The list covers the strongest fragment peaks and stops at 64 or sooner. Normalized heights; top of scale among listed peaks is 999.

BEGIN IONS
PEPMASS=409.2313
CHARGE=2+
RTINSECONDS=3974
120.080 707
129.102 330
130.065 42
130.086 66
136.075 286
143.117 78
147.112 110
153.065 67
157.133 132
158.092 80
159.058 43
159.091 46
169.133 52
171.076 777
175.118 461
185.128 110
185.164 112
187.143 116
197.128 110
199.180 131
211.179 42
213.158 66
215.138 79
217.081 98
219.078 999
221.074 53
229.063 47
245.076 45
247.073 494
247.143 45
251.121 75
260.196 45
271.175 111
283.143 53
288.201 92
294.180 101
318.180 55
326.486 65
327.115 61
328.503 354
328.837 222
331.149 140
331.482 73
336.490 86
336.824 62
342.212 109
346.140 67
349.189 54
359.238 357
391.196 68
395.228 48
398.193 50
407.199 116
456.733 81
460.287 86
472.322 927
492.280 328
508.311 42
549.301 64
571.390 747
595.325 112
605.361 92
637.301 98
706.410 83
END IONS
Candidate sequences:
  DMVLALR	0.98
Modifications: none | Molecular formula: C35H64N10O10S | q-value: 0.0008 | Protein match: Nebulin (Neb, A0A571BF58) | Position in protein: 6360-6366 | Neutral mass: 816.448 Da
Peak identities:
a_2: 219.078
y_4: 472.322
y_5: 571.390
b_2: 247.073
y_1: 175.118
y_3: 359.238
LA-CO internal: 157.133
VL-CO internal: 185.164
y_2-NH3: 271.175
LA internal: 185.128
y_3-NH3: 342.212
y_2: 288.201
y_1-NH3: 158.092
b_3: 346.140
VL internal: 213.158
b_2-H2O: 229.063

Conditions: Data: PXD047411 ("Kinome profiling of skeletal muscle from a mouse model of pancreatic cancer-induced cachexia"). Species: Mus musculus. Experimental condition: strain: C57BL/6J; material: quadriceps muscle; extract: multiplexed kinase inhibitor bead enrichment. Protease for the digest: trypsin. Fragment spectra were generated by HCD and measured on Q Exactive HF.